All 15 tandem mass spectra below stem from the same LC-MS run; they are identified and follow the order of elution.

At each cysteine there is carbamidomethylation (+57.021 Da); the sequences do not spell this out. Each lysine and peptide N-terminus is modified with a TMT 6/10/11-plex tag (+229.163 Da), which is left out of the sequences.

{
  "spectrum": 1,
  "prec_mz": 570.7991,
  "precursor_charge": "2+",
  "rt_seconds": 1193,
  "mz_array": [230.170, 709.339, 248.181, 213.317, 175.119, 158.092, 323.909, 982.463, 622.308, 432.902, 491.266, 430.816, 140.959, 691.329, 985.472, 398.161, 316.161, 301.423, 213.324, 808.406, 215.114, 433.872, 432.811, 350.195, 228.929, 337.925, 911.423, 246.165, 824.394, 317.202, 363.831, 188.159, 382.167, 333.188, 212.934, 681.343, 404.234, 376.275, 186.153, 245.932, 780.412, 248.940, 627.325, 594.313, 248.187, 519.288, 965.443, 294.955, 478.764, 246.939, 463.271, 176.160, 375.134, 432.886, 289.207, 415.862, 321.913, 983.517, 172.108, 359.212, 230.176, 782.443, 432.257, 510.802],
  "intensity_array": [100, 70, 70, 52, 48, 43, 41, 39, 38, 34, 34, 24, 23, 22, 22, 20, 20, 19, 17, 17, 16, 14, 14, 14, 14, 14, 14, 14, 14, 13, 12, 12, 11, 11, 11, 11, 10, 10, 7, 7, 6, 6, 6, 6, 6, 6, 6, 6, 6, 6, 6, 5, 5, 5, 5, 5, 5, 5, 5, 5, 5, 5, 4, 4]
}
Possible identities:
#1 SSSMSVTGR (0.99)
PTMs: only the fixed ones
Precursor mass error: +2.5 ppm
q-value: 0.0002
Taxon: Mus musculus
Order not shown by the fragments: T7-G8
Interpreted peaks:
y1-NH3: 158.09
y1: 175.12
y2-NH3: 215.11
tag ion: 230.17
a1: 289.21
y3-NH3: 316.16
b1: 317.20
y3: 333.19
b2: 404.23
y4: 432.26
a3: 463.27
b3: 491.27
y5: 519.29
a4: 594.31
b4: 622.31
a5: 681.34
b5-H2O: 691.33
b5: 709.34
a6: 780.41
b6: 808.41
y8: 824.39

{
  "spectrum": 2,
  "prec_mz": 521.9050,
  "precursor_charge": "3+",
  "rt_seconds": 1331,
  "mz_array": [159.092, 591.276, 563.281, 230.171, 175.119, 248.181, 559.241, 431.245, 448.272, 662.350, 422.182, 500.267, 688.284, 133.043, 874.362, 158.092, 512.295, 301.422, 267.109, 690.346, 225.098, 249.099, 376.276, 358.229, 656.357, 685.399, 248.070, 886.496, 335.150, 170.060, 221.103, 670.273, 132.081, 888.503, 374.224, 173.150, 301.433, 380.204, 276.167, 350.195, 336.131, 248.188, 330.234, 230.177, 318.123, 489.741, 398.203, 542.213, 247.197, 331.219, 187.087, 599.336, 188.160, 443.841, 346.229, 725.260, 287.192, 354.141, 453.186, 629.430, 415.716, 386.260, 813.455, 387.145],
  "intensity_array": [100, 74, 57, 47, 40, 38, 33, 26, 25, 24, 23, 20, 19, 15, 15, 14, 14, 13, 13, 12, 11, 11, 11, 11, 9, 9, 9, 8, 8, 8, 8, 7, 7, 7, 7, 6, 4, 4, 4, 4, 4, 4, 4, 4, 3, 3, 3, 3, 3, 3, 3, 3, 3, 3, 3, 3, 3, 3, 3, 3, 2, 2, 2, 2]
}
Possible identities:
#1 GSGCVWEHSCR (0.99)
PTMs: only the fixed ones
Precursor mass error: +0.7 ppm
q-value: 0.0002
Taxon: Mus musculus
Order not shown by the fragments: none
Interpreted peaks:
Imm-C(cam): 133.04
y1-NH3: 158.09
Imm-W: 159.09
y1: 175.12
HS internal: 225.10
tag ion: 230.17
SC internal: 248.07
EH-H2O internal: 249.10
EH internal: 267.11
b1: 287.19
y2-NH3: 318.12
y2: 335.15
y5-NH3^2: 336.13
a2: 346.23
EHS internal: 354.14
b2: 374.22
y3: 422.18
b3: 431.25
WEH internal: 453.19
y4-NH3: 542.21
y4: 559.24
a4: 563.28
b4: 591.28
a5: 662.35
y5-H2O: 670.27
y5: 688.28
b5: 690.35
y6: 874.36

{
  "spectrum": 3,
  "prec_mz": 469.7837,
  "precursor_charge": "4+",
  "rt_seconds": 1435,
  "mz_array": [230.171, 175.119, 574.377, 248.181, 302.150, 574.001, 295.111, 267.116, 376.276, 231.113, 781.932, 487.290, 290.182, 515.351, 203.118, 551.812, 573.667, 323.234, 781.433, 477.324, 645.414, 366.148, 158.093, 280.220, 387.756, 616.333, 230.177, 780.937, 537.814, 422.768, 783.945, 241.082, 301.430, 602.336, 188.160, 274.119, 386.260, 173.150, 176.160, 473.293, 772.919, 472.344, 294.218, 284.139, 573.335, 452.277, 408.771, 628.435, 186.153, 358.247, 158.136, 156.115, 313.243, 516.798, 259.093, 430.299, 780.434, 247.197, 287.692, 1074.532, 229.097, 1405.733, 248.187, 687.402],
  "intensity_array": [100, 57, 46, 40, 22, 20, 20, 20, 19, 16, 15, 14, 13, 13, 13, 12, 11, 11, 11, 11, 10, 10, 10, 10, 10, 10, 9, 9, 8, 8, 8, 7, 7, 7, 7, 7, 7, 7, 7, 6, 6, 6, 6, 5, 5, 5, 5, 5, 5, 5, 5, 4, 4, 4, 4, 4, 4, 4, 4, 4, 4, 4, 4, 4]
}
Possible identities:
#1 KQEEEEIKR (0.99)
PTMs: only the fixed ones
Precursor mass error: +1.2 ppm
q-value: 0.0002
Taxon: Mus musculus
Order not shown by the fragments: I7-K8
Interpreted peaks:
y1-NH3: 158.09
y1: 175.12
tag ion: 230.17
b1^2: 294.22
y3^2: 323.23
b2^2: 358.25
y4^2: 387.76
b3^2: 422.77
y5^2: 452.28
b4^2: 487.29
y2-NH3: 515.35
y6^2: 516.80
b5^2: 551.81
b6^2: 616.33
y3-NH3: 628.44

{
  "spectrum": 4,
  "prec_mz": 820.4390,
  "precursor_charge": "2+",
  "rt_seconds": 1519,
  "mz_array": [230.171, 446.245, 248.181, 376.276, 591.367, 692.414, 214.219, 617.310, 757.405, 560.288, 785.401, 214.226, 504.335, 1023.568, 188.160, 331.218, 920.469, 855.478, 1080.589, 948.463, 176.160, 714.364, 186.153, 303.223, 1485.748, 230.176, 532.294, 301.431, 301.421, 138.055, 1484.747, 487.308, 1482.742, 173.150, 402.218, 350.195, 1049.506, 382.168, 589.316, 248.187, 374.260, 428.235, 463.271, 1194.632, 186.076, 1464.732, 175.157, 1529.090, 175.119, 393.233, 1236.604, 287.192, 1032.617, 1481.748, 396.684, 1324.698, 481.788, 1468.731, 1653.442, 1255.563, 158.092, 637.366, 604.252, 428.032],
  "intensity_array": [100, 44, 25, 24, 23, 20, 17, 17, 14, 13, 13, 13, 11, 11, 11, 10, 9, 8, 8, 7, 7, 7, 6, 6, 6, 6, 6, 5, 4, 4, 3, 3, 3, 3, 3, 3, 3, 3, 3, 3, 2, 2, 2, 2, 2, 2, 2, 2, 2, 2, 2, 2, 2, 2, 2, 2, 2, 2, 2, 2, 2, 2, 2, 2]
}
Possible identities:
#1 TDNGPAYTSQK (0.99)
PTMs: only the fixed ones
Precursor mass error: +0.9 ppm
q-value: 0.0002
Order not shown by the fragments: none
Interpreted peaks:
tag ion: 230.17
a1: 303.22
b1: 331.22
y1: 376.28
b2: 446.25
y2-NH3: 487.31
y2: 504.34
a3: 532.29
b3: 560.29
a4: 589.32
y3: 591.37
b4: 617.31
y4: 692.41
b5: 714.36
a6: 757.41
b6: 785.40
y5: 855.48
a7: 920.47
b7: 948.46
y7: 1023.57
b8: 1049.51
y8: 1080.59
y9: 1194.63

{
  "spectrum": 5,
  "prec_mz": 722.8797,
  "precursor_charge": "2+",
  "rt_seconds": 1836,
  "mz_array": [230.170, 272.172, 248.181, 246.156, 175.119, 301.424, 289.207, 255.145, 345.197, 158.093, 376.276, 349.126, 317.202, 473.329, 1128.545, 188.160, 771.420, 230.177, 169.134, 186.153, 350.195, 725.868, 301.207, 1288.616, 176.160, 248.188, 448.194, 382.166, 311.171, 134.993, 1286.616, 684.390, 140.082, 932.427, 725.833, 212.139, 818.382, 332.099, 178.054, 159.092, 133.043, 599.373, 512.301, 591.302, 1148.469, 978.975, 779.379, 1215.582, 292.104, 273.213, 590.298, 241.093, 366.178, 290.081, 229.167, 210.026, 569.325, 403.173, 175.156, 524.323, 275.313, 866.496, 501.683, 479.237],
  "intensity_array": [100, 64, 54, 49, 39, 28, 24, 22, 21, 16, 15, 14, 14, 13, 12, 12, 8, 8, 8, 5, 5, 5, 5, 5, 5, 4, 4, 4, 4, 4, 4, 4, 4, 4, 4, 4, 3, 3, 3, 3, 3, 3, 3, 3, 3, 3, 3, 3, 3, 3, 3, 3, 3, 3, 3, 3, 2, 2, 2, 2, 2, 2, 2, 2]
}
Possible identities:
#1 SPVNGSLCEPR (0.99)
PTMs: only the fixed ones
Precursor mass error: +7.3 ppm
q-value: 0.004
Taxon: Mus musculus
Order not shown by the fragments: P2-V3, L7-E9
Interpreted peaks:
Imm-C(cam): 133.04
y1-NH3: 158.09
y1: 175.12
tag ion: 230.17
y2-NH3: 255.15
y2: 272.17
a1: 289.21
PVN internal: 311.17
b1: 317.20
b5: 684.39
b6: 771.42
y7: 818.38
b7-H2O: 866.50
y8: 932.43
y10: 1128.55

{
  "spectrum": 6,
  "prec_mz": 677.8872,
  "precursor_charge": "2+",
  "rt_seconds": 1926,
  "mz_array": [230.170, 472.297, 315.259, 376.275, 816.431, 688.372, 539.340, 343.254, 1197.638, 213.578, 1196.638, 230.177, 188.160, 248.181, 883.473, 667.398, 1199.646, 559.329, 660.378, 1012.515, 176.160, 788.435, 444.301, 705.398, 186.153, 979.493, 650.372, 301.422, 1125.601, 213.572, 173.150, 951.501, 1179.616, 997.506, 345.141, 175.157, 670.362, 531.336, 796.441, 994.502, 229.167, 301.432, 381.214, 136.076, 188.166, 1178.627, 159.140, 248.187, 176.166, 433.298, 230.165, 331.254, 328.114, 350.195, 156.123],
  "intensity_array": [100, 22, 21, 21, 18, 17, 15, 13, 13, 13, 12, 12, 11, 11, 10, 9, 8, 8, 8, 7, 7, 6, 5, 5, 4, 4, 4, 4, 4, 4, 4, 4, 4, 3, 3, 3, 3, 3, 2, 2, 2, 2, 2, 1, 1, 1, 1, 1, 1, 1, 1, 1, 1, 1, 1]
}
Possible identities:
#1 IESEQYK (0.99)
PTMs: only the fixed ones
Precursor mass error: +3.9 ppm
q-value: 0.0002
Taxon: Mus musculus
Order not shown by the fragments: none
Interpreted peaks:
Imm-Y: 136.08
tag ion: 230.17
a1: 315.26
b1: 343.25
SEQ internal: 345.14
y1: 376.28
a2: 444.30
b2: 472.30
a3: 531.34
y2: 539.34
b3: 559.33
y3-NH3: 650.37
a4: 660.38
y3: 667.40
b4-H2O: 670.36
b4: 688.37
a5: 788.44
y4: 796.44
b5: 816.43
y5: 883.47
a6: 951.50
b6: 979.49
y6-H2O: 994.50
y6: 1012.52

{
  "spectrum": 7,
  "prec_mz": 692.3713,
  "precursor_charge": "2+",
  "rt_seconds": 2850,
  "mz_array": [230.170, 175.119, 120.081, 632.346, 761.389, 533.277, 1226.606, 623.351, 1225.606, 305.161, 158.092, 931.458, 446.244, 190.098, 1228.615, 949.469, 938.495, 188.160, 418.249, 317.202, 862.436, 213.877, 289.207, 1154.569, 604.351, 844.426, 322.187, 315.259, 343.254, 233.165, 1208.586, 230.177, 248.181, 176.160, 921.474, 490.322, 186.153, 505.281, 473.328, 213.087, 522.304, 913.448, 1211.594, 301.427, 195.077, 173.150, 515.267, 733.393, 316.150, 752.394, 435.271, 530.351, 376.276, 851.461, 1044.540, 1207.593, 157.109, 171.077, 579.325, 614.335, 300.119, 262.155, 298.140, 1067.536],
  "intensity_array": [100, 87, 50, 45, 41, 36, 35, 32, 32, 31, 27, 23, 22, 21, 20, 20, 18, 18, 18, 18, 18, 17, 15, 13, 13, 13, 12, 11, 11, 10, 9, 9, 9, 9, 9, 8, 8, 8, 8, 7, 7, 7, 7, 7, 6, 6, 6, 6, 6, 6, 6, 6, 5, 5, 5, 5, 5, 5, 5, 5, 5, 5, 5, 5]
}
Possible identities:
#1 SESVETSLFR (0.99)
PTMs: only the fixed ones
Precursor mass error: +2.6 ppm
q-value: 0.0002
Taxon: Mus musculus
Order not shown by the fragments: none
Interpreted peaks:
Imm-F: 120.08
y1-H2O: 157.11
y1-NH3: 158.09
y1: 175.12
tag ion: 230.17
a1: 289.21
ESV-H2O internal: 298.14
y2-NH3: 305.16
ESV internal: 316.15
b1: 317.20
y2: 322.19
a2: 418.25
y3: 435.27
b2: 446.24
a3: 505.28
b3-H2O: 515.27
y4: 522.30
b3: 533.28
a4: 604.35
b4-H2O: 614.34
y5: 623.35
b4: 632.35
a5: 733.39
y6: 752.39
b5: 761.39
b6-H2O: 844.43
y7: 851.46
b6: 862.44
y8-NH3: 921.47
b7-H2O: 931.46
y8: 938.50
b7: 949.47
b8-H2O: 1044.54
y9: 1067.54

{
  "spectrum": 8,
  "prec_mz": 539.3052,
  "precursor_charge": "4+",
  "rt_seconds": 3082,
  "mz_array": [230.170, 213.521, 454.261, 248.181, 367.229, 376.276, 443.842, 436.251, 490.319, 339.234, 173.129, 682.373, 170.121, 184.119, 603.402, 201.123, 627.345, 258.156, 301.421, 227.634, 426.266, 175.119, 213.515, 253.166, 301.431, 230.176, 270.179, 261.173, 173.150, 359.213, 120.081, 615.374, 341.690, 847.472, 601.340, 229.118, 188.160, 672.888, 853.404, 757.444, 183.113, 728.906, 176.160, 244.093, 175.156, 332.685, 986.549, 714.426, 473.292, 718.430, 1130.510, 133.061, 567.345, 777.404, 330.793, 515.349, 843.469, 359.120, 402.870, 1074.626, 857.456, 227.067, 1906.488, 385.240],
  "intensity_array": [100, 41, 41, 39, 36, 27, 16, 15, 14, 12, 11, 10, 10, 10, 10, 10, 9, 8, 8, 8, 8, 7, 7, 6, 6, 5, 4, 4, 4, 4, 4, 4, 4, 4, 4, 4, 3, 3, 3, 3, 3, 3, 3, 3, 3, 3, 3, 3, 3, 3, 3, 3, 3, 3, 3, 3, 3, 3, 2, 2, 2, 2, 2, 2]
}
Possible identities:
#1 HSLDQDLLREDLNK (0.99)
PTMs: only the fixed ones
Precursor mass error: +3.3 ppm
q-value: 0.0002
Taxon: Mus musculus
Order not shown by the fragments: L7-R9
Interpreted peaks:
b1^2: 184.12
b2^2: 227.63
tag ion: 230.17
b4-H2O^2: 332.69
a1: 339.23
b4^2: 341.69
DQD internal: 359.12
b1: 367.23
y1: 376.28
a2: 426.27
b2-H2O: 436.25
b2: 454.26
y2-NH3: 473.29
y2: 490.32
b3: 567.35
y3: 603.40
y8^2: 615.37
y9^2: 672.89
b4: 682.37
y4: 718.43
y5: 847.47
y6-NH3: 986.55

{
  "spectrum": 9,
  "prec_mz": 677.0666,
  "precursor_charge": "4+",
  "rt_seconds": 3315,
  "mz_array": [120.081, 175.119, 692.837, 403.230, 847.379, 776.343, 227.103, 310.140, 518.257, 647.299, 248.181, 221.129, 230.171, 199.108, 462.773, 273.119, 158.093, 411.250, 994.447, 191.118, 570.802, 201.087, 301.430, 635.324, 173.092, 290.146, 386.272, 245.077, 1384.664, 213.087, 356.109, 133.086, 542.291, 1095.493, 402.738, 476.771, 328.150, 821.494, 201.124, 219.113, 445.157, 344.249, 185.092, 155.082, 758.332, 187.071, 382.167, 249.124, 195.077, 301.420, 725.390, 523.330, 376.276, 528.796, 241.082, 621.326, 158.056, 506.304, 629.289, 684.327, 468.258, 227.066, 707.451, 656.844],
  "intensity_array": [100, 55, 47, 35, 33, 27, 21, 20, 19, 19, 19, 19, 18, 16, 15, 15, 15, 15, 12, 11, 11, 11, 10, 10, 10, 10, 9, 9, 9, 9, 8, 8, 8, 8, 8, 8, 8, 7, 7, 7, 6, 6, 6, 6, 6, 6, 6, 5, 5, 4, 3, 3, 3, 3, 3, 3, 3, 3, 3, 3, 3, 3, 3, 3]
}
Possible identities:
#1 RHLANMMGEDPETFAEEDIDR (0.99)
PTMs: only the fixed ones
Precursor mass error: -1.9 ppm
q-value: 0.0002
Taxon: Mus musculus
Order not shown by the fragments: L3-A4, P11-E12
Interpreted peaks:
Imm-F: 120.08
y1-NH3: 158.09
AE-CO internal: 173.09
y1: 175.12
DP-CO internal: 185.09
GE internal: 187.07
FA-CO internal: 191.12
PE-CO internal: 199.11
AE internal: 201.09
DP internal: 213.09
FA internal: 219.11
TF-CO internal: 221.13
ED-H2O internal: 227.07
PE internal: 227.10
tag ion: 230.17
ED internal: 245.08
TF internal: 249.12
y2-NH3: 273.12
y2: 290.15
PET-H2O internal: 310.14
PET internal: 328.15
b1: 386.27
b5-NH3^2: 402.74
y3: 403.23
b5^2: 411.25
AEED internal: 445.16
b6-NH3^2: 468.26
b6^2: 476.77
b2-NH3: 506.30
y4: 518.26
b2: 523.33
b7^2: 542.29
b8^2: 570.80
y5-H2O: 629.29
b9^2: 635.32
y5: 647.30
b10-NH3^2: 684.33
b10^2: 692.84
b4: 707.45
y6-H2O: 758.33
y6: 776.34
b5: 821.49
y7: 847.38
y8: 994.45
y9: 1095.49
b10: 1384.66

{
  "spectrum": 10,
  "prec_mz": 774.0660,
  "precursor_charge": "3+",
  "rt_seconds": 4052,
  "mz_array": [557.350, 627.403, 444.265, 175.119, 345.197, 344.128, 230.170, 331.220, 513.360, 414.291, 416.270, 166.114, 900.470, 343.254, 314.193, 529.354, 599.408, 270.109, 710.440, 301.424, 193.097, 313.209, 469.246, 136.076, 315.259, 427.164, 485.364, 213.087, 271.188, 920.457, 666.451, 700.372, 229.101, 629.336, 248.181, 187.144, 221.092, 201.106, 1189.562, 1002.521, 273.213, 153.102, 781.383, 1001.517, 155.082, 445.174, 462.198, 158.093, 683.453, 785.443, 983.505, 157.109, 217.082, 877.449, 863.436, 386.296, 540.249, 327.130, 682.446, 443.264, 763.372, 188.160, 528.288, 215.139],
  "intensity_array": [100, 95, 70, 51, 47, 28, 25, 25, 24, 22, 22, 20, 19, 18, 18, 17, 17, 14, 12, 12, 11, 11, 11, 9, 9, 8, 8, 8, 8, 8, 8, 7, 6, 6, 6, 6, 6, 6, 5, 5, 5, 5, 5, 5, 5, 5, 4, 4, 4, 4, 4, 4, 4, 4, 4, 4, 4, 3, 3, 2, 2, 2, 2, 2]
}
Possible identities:
#1 DVIPMDTLGPDGYATVDRR (0.99)
PTMs: only the fixed ones
Precursor mass error: +1.3 ppm
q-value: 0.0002
Taxon: Mus musculus
Order not shown by the fragments: P4-M5, L8-D11, G12-D17
Interpreted peaks:
Imm-Y: 136.08
GP internal: 155.08
y1-H2O: 157.11
y1-NH3: 158.09
y2^2: 166.11
y1: 175.12
TL-CO internal: 187.14
GY-CO internal: 193.10
PM-CO internal: 201.11
PD internal: 213.09
TL internal: 215.14
DT internal: 217.08
GY internal: 221.09
PM internal: 229.10
tag ion: 230.17
GPD internal: 270.11
y2-H2O: 313.21
y2-NH3: 314.19
GPDG internal: 327.13
y2: 331.22
PMD internal: 344.13
b1: 345.20
a2: 416.27
b2: 444.27
PMDT internal: 445.17
y8^2: 469.25
y4-NH3: 528.29
a3: 529.35
b3: 557.35
y5-NH3: 629.34
y6-NH3: 700.37
b5: 785.44
y7-NH3: 863.44
b6: 900.47
y8-NH3: 920.46
b7-H2O: 983.51
b7: 1001.52
b7 iso1: 1002.52
y11-NH3: 1189.56

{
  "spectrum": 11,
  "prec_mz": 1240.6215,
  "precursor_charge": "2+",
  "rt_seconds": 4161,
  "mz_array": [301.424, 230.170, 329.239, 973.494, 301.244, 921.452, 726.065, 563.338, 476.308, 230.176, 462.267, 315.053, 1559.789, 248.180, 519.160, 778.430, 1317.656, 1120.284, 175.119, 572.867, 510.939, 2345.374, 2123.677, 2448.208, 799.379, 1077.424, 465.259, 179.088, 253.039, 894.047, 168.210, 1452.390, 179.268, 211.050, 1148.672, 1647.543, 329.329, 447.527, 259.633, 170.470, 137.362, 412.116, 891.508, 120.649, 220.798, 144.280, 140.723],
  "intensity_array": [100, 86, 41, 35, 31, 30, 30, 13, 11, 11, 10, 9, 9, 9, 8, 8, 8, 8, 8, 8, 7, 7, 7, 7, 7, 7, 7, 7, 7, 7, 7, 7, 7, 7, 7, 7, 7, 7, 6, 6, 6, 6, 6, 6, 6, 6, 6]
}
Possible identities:
#1 VFSGGEDLEAVSSPPTSESLSR (0.90)
PTMs: only the fixed ones
Precursor mass error: +0.1 ppm
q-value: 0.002
Taxon: Mus musculus
Order not shown by the fragments: G4-D7, L8-E9, A10-S13, P14-E18, S19-S21
Interpreted peaks:
y1: 175.12
tag ion: 230.17
a1: 301.24
b1: 329.24
y4: 462.27
b2: 476.31
b3: 563.34
b7: 921.45
y9: 973.49
y13: 1317.66
y15: 1559.79

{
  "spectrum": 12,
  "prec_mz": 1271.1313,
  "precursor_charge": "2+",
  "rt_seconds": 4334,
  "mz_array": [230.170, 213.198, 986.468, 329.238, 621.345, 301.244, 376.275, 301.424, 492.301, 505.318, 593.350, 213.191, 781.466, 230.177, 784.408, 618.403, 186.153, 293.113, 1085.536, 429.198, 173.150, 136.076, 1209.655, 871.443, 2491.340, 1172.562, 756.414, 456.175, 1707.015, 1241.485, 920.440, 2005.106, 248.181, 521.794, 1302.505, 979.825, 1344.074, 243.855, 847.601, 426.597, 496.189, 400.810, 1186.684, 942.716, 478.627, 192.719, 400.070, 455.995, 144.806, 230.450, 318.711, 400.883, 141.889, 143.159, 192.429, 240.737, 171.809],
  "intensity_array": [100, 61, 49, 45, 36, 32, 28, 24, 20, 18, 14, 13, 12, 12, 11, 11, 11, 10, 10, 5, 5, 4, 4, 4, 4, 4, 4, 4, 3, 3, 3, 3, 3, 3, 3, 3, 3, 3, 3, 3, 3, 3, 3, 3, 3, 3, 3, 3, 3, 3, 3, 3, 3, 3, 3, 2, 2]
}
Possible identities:
#1 VYEYSDVSCPTTEYLEK (0.99)
PTMs: only the fixed ones
Precursor mass error: +3.2 ppm
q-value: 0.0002
Taxon: Mus musculus
Order not shown by the fragments: P10-E13
Interpreted peaks:
Imm-Y: 136.08
tag ion: 230.17
YE internal: 293.11
a1: 301.24
b1: 329.24
y1: 376.28
PTTE internal: 429.20
YEY internal: 456.18
b2: 492.30
y2: 505.32
a3: 593.35
y3: 618.40
b3: 621.35
a4: 756.41
y4: 781.47
b4: 784.41
b5: 871.44
b6: 986.47
b7: 1085.54
b8: 1172.56
y8: 1209.66

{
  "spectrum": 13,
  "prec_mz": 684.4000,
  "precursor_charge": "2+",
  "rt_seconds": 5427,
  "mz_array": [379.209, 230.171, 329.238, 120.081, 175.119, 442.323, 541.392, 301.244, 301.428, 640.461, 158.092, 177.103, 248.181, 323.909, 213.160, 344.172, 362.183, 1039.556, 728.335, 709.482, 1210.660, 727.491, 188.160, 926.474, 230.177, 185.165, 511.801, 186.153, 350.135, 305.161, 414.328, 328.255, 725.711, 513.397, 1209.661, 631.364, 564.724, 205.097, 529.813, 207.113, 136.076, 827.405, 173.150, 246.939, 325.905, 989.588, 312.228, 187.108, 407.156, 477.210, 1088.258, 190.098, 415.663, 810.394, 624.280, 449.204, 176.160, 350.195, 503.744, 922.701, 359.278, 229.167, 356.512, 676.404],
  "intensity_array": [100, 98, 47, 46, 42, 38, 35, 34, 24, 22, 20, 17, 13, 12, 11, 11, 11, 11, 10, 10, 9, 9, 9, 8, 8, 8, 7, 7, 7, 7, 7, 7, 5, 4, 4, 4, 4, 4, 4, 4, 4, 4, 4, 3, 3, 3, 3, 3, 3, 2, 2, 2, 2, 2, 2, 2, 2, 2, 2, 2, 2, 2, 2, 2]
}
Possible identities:
#1 VLVVSFDGFR (0.99)
PTMs: only the fixed ones
Precursor mass error: +3.1 ppm
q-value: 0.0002
Taxon: Mus musculus
Order not shown by the fragments: F6-D7, G8-F9
Interpreted peaks:
Imm-F: 120.08
y1-NH3: 158.09
y1: 175.12
GF-CO internal: 177.10
LV-CO internal: 185.17
VS internal: 187.11
GF internal: 205.10
LV internal: 213.16
tag ion: 230.17
a1: 301.24
y2-NH3: 305.16
LVV internal: 312.23
b1: 329.24
SFD internal: 350.14
y3-NH3: 362.18
y3: 379.21
SFDG internal: 407.16
a2: 414.33
b2: 442.32
VSFD internal: 449.20
y4-NH3: 477.21
a3: 513.40
b3: 541.39
y5-NH3: 624.28
b4: 640.46
b5-H2O: 709.48
b5: 727.49
y6: 728.34
y7: 827.41
y8: 926.47
b7: 989.59
y9: 1039.56

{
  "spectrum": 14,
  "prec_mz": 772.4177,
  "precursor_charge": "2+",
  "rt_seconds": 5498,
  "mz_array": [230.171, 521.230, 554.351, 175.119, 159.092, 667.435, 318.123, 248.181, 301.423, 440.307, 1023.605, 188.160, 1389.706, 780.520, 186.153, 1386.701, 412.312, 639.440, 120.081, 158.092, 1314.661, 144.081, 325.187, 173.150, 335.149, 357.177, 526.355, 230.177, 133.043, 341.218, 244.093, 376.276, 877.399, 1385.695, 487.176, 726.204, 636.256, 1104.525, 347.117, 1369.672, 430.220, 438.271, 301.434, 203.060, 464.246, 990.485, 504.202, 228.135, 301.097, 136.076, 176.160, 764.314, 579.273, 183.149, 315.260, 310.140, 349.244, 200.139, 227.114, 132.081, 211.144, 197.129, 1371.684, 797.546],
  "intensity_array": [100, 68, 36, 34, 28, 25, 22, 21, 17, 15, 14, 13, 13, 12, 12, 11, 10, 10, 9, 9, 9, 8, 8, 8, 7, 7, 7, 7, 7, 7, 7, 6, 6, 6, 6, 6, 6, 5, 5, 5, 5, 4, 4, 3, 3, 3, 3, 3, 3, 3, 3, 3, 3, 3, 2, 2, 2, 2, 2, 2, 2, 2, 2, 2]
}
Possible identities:
#1 PLNLLQDWCR (0.99)
PTMs: only the fixed ones
Precursor mass error: +1.9 ppm
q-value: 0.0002
Taxon: Mus musculus
Order not shown by the fragments: P1-L2
Interpreted peaks:
Imm-C(cam): 133.04
y1-NH3: 158.09
Imm-W: 159.09
y1: 175.12
LN-CO internal: 200.14
LN internal: 228.14
tag ion: 230.17
QD internal: 244.09
y2-NH3: 318.12
y2: 335.15
LNL internal: 341.22
WC internal: 347.12
LQD internal: 357.18
a2: 412.31
b2: 440.31
y3-NH3: 504.20
y3: 521.23
a3: 526.36
b3: 554.35
y4: 636.26
a4: 639.44
b4: 667.44
y5: 764.31
b5: 780.52
y6: 877.40
y7: 990.49
b7: 1023.61
y8: 1104.53

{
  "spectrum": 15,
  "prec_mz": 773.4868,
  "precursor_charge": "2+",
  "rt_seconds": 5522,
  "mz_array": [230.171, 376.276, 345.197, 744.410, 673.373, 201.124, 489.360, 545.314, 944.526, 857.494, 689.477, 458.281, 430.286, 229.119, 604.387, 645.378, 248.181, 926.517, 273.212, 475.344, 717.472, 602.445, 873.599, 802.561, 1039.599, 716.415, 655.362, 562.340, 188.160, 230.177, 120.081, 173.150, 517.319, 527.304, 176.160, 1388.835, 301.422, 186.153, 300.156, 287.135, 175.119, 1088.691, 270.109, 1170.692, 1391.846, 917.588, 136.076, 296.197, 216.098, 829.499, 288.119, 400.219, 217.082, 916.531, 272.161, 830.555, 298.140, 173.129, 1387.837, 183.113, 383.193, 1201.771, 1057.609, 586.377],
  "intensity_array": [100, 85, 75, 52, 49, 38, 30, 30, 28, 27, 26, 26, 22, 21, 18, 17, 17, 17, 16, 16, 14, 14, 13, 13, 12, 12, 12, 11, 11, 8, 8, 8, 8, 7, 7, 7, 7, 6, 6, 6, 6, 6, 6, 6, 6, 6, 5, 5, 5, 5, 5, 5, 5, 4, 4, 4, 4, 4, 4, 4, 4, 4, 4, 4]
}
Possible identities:
#1 DLSQALSLIK (0.99)
PTMs: only the fixed ones
Precursor mass error: +3.0 ppm
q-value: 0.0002
Taxon: Mus musculus
Order not shown by the fragments: none
Interpreted peaks:
LS-CO internal: 173.13
LS-H2O internal: 183.11
LS internal: 201.12
SQ internal: 216.10
tag ion: 230.17
ALS internal: 272.16
SQA internal: 287.14
b1: 345.20
y1: 376.28
LSQA internal: 400.22
a2: 430.29
b2: 458.28
y2: 489.36
a3: 517.32
b3-H2O: 527.30
b3: 545.31
y3: 602.45
a4: 645.38
b4-H2O: 655.36
b4: 673.37
y4: 689.48
a5: 716.42
b5: 744.41
y5: 802.56
a6: 829.50
b6: 857.49
y6: 873.60
a7: 916.53
b7-H2O: 926.52
b7: 944.53
b8-H2O: 1039.60
b8: 1057.61
y8: 1088.69
b9: 1170.69
y9: 1201.77

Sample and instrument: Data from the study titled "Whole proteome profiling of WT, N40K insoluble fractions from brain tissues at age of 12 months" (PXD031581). This one is from Mus musculus. Sample details: run type: fraction series; material: hippocampus; time: 12 months of age; extract: RIPA-insoluble fraction (8 M urea, 2% SDS); tmt mix: wild type and N40K transgenic; fraction: 35. The enzyme used for digestion was trypsin. Instrument: Q Exactive HF (fragmentation by HCD).